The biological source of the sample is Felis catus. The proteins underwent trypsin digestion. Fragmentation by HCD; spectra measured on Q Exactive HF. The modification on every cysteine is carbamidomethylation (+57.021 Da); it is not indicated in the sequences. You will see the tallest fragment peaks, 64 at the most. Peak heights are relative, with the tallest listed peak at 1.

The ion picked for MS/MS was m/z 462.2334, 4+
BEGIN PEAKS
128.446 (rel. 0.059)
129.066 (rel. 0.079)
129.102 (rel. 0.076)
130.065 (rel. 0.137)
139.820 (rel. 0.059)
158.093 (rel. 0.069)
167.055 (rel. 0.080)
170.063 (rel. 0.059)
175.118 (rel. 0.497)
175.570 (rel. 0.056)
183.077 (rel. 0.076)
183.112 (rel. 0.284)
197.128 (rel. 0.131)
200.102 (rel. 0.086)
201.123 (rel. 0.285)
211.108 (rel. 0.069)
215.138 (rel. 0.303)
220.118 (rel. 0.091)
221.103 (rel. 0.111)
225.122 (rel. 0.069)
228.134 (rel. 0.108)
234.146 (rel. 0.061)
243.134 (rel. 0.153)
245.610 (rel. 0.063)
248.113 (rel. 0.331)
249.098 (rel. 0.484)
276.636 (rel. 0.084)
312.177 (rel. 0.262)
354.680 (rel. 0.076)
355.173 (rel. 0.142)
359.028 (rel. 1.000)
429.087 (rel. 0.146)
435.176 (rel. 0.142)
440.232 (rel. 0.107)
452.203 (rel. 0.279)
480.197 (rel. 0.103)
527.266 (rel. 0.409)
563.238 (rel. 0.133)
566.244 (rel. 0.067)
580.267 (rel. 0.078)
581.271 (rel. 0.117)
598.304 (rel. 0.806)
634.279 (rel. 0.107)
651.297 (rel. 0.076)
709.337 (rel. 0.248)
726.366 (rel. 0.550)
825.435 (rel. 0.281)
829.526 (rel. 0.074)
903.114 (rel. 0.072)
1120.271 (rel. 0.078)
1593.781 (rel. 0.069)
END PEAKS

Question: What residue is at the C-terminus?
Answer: R, that is, arginine.

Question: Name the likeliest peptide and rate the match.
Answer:
1) QHWQAQLEVQASQHR: 0.99

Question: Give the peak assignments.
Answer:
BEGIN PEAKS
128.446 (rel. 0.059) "?"
129.066 (rel. 0.079) "?"
129.102 (rel. 0.076) "?"
130.065 (rel. 0.137) "?"
139.820 (rel. 0.059) "?"
158.093 (rel. 0.069) "y1-17"
167.055 (rel. 0.080) "?"
170.063 (rel. 0.059) "?"
175.118 (rel. 0.497) "y1"
175.570 (rel. 0.056) "?"
183.077 (rel. 0.076) "?"
183.112 (rel. 0.284) "?"
197.128 (rel. 0.131) "?"
200.102 (rel. 0.086) "internal-QA"
201.123 (rel. 0.285) "?"
211.108 (rel. 0.069) "?"
215.138 (rel. 0.303) "internal-LE-28"
220.118 (rel. 0.091) "?"
221.103 (rel. 0.111) "?"
225.122 (rel. 0.069) "internal-LE-18"
228.134 (rel. 0.108) "internal-VQ"
234.146 (rel. 0.061) "?"
243.134 (rel. 0.153) "internal-LE"
245.610 (rel. 0.063) "?"
248.113 (rel. 0.331) "b2-18"
249.098 (rel. 0.484) "b2-17"
276.636 (rel. 0.084) "?"
312.177 (rel. 0.262) "y2"
354.680 (rel. 0.076) "y6-18^2+"
355.173 (rel. 0.142) "y6-17^2+"
359.028 (rel. 1.000) "?"
429.087 (rel. 0.146) "?"
435.176 (rel. 0.142) "b3-17"
440.232 (rel. 0.107) "y3"
452.203 (rel. 0.279) "b3"
480.197 (rel. 0.103) "?"
527.266 (rel. 0.409) "y4"
563.238 (rel. 0.133) "b4-17"
566.244 (rel. 0.067) "?"
580.267 (rel. 0.078) "b4"
581.271 (rel. 0.117) "y5-17"
598.304 (rel. 0.806) "y5"
634.279 (rel. 0.107) "b5-17"
651.297 (rel. 0.076) "b5"
709.337 (rel. 0.248) "y6-17"
726.366 (rel. 0.550) "y6"
825.435 (rel. 0.281) "y7"
829.526 (rel. 0.074) "?"
903.114 (rel. 0.072) "?"
1120.271 (rel. 0.078) "?"
1593.781 (rel. 0.069) "?"
END PEAKS

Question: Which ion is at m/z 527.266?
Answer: m/z 527.266: y4, the last 4 residues (SQHR), charge 1+.